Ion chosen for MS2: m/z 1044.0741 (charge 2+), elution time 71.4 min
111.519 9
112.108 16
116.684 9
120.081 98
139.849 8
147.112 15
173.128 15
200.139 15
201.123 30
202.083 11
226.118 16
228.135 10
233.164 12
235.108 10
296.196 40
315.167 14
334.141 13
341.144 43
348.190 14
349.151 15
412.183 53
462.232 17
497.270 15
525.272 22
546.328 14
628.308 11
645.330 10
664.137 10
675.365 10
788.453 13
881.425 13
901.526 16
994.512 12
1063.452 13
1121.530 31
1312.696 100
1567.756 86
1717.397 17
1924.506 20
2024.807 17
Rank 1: LSLFSNIPQDAIIENLTAK
Probability correct: 0.90
Modifications: none
Formula: C94H155N23O30
Monoisotopic mass: 2086.1310 Da
Error: +1.3 ppm
Intensity explained: 58%
Cleavages seen: 7 of 18
Source protein: CTP synthase (pyrG, S5ZJN6)
Observed mass: 2086.134 Da
Marked peaks:
111.519 9 unassigned
112.108 16 unassigned
116.684 9 unassigned
120.081 98 immonium F
139.849 8 unassigned
147.112 15 y1
173.128 15 a2
200.139 15 y2-18
201.123 30 b2
202.083 11 unassigned
226.118 16 unassigned
228.135 10 unassigned
233.164 12 unassigned
235.108 10 unassigned
296.196 40 b3-18
315.167 14 internal SNI
334.141 13 unassigned
341.144 43 internal PQD
348.190 14 internal SLF
349.151 15 internal FSN
412.183 53 internal PQDA
462.232 17 internal LFSN
497.270 15 unassigned
525.272 22 unassigned
546.328 14 y5
628.308 11 unassigned
645.330 10 b6-17
664.137 10 unassigned
675.365 10 y6
788.453 13 y7
881.425 13 unassigned
901.526 16 y8
994.512 12 unassigned
1063.452 13 unassigned
1121.530 31 unassigned
1312.696 100 y12
1567.756 86 unassigned
1717.397 17 unassigned
1924.506 20 unassigned
2024.807 17 unassigned

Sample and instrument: Sample conditions: organism: Treponema pedis; material: cell pellet. Digestion of the proteins employed trypsin. Acquisition was done on Q Exactive.